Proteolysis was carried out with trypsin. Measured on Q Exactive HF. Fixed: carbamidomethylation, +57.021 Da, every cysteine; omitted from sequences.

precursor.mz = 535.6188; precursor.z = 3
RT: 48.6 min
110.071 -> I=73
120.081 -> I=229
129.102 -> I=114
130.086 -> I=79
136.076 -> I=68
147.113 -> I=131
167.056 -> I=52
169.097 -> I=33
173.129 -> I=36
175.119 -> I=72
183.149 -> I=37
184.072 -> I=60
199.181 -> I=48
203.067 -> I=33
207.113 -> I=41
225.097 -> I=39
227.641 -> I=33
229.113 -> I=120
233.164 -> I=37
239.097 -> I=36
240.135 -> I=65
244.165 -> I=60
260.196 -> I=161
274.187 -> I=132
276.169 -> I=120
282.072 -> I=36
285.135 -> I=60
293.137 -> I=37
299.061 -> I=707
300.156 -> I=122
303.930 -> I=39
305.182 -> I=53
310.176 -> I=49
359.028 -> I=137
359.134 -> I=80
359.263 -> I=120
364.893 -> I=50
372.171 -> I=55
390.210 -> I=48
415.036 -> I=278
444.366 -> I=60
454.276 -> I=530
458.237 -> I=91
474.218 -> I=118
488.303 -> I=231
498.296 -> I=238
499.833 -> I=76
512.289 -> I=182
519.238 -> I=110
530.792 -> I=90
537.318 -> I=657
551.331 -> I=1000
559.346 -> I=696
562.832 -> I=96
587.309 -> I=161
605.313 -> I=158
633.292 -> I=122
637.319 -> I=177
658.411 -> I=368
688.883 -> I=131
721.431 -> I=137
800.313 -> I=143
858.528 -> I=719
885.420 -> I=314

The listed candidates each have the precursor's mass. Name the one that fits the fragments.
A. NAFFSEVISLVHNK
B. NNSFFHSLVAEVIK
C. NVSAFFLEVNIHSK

It's B: NNSFFHSLVAEVIK.

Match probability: 99%
Interpreted peaks:
110.071	immonium H
120.081	immonium F
129.102	y1-H2O+
130.086	y1-NH3+
147.113	y1+
260.196	y2+
300.156	int(VAE)
359.263	y3+
474.218	b8++
488.303	y4+
498.296	y9++
559.346	y5+
562.832	y10-H2O++
658.411	y6+
688.883	y12++
858.528	y8+